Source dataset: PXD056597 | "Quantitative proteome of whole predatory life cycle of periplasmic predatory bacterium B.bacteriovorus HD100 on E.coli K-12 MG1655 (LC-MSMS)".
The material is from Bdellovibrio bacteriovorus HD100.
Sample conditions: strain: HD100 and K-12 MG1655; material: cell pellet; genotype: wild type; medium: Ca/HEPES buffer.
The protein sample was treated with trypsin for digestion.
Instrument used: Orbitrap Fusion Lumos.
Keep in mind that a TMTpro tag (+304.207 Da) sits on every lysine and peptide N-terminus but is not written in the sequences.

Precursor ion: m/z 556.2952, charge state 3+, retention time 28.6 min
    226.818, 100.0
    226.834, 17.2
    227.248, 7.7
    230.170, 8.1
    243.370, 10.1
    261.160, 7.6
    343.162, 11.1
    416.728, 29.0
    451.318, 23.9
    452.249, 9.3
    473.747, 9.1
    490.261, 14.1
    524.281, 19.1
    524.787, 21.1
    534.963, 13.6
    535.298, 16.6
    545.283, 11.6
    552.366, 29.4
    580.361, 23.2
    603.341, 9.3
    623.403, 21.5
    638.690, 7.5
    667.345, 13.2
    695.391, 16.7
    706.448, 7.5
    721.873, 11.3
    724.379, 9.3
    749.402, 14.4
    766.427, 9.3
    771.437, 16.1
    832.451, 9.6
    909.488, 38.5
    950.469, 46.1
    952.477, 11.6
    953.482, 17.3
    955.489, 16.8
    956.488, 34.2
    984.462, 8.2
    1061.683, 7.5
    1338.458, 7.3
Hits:
  M[+15.9949]NTPAHDEK (confidence 0.99)
PTMs: oxidation on M1 | Molecular formula: C58[13C]14H117N15[15N]4O23S | Monoisotopic mass: 1665.8642 Da | Mass error: -0.2 ppm | Matched intensity: 25% | Bonds covered: 6 of 8 | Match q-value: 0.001 | Protein: tRNA-specific adenosine deaminase (tadA, Q6MR63) | Location: 1-9 | Protein's organism: Bdellovibrio bacteriovorus | Measured neutral mass: 1665.864 Da | Order taken from the database: N2-T3, P4-A5
Peaks accounted for: {"416.728": "y4++", "451.318": "y1", "452.249": "b1", "534.963": "precursor-CH4SO+++", "535.298": "precursor-CH4SO+++ isotope", "580.361": "y2", "603.341": "b3-CH4SO", "667.345": "b3", "695.391": "y3", "771.437": "b5-CH4SO", "832.451": "y4"}